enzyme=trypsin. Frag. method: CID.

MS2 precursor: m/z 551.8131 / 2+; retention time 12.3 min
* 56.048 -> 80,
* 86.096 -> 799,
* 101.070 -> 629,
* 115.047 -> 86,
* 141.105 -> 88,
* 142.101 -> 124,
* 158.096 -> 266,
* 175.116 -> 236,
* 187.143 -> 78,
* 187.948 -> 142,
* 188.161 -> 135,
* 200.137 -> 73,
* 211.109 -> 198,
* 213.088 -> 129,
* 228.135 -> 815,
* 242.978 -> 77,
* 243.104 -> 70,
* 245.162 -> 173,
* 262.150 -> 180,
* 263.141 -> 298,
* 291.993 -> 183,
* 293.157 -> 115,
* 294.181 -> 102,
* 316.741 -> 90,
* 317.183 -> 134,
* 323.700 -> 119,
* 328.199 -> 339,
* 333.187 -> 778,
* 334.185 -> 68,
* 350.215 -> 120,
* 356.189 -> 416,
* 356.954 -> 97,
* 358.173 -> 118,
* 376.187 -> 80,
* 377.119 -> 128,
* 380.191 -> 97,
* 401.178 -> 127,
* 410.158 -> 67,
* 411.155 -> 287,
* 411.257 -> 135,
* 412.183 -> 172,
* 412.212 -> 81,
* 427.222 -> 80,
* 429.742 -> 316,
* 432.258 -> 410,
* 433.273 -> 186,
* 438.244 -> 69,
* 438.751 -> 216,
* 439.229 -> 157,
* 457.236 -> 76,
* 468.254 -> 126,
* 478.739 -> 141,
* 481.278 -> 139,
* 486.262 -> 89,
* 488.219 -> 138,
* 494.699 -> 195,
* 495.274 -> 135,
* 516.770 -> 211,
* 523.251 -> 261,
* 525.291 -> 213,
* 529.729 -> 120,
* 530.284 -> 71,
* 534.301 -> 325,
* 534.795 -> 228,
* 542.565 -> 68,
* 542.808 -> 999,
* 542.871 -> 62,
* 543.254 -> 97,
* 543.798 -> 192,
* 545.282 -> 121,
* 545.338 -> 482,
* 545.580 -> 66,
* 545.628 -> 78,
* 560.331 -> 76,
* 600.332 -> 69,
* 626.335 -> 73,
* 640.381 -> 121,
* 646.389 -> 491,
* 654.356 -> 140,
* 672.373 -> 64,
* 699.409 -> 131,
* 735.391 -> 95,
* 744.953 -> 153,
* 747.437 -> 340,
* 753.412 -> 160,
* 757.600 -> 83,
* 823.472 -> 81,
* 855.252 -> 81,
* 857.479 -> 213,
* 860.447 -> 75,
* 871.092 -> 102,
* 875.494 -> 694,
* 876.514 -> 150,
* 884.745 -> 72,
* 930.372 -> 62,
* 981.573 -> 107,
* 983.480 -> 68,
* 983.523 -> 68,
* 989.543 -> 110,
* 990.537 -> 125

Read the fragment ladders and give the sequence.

The uncharged mass of the precursor at m/z 551.8131 (2+) is 1101.612 Da.

Series: y; read from: C-terminus; start: water plus a proton (19.018):
y1 175.116: +156.098 = R
y2 262.150: +87.034 = S
y3 333.187: +71.037 = A
y4 432.258: +99.071 = V
y5 545.338: +113.080 = L/I
y6 646.389: +101.051 = T
y7 747.437: +101.048 = T
y8 875.494: +128.057 = Q
y9 989.543: +114.049 = N
From the final y ion to the whole peptide (MH+): 113.08 = L/I

For the b series, read from the N-terminus and start from a proton (1.007):
b2 228.135: +227.128 = maybe A + R, or L/I + N, or Q + V; order not shown
b3 356.189: +128.054 = Q
b4 457.236: +101.047 = T

Matched to LNQTTLVASR, 1101.614 Da calc. The masses do not tell L from I, so that choice is not read from the ladders.

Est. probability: 99%
Labelled peaks: L/I immonium (86.096), Q immonium (101.070), y1 (175.116), a2 (200.137), b2-NH3 (211.109), b2 (228.135), y2 (262.150), y6²⁺ (323.700), a3 (328.199), y3 (333.187), b3 (356.189), y8-NH3²⁺ (429.742), y4 (432.258), y8²⁺ (438.244), b4-H2O (439.229), b4 (457.236), y9-H2O²⁺ (486.262), y9²⁺ (495.274), parent-H2O²⁺ (542.808), y5 (545.338), y6 (646.389), b6-NH3 (654.356), y7 (747.437), b7-NH3 (753.412), b8-H2O (823.472), y8-H2O (857.479), y8 (875.494), y9 (989.543)